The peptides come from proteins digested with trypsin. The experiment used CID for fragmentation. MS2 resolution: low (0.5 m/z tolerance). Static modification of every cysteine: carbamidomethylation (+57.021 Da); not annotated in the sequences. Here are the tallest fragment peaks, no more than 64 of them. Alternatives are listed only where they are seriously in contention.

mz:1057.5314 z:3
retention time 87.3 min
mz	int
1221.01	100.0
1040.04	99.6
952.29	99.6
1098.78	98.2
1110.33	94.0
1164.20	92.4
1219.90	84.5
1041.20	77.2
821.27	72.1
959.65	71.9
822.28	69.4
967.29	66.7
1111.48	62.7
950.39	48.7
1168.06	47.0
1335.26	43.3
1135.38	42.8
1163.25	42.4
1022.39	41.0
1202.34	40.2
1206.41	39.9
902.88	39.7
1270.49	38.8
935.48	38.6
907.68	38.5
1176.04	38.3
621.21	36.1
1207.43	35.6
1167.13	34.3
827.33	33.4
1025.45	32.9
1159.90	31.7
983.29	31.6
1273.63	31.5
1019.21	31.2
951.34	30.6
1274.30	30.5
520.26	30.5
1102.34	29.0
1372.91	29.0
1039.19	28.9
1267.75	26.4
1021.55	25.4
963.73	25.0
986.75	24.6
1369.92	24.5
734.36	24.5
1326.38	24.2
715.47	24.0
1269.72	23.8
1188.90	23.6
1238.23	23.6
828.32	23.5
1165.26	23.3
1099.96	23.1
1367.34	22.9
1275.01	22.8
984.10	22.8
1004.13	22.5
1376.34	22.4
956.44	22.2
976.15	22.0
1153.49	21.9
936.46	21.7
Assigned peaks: 520.26 = y4; 621.21 = y5; 734.36 = y6; 821.27 = y7; 902.88 = y16^2; 950.39 = y8; 951.34 = y8 iso1; 959.65 = y17^2; 983.29 = b18^2; 1021.55 = b10-H2O or y9; 1135.38 = y10; 1176.04 = b22^2; 1202.34 = y22^2; 1206.41 = y11; 1207.43 = y11 iso1; 1326.38 = b25^2; 1369.92 = b26^2; 1372.91 = y25^2
Proposed peptide: DVVLNNLALSDVNLQDQIANAESLTSEER (99%)
PTMs: none
Monoisotopic mass: 3169.5739 Da
Precursor mass error: -0.5 ppm
Intensity explained: 26%
Cleavages seen: 12 of 28
Precursor neutral mass: 3169.572 Da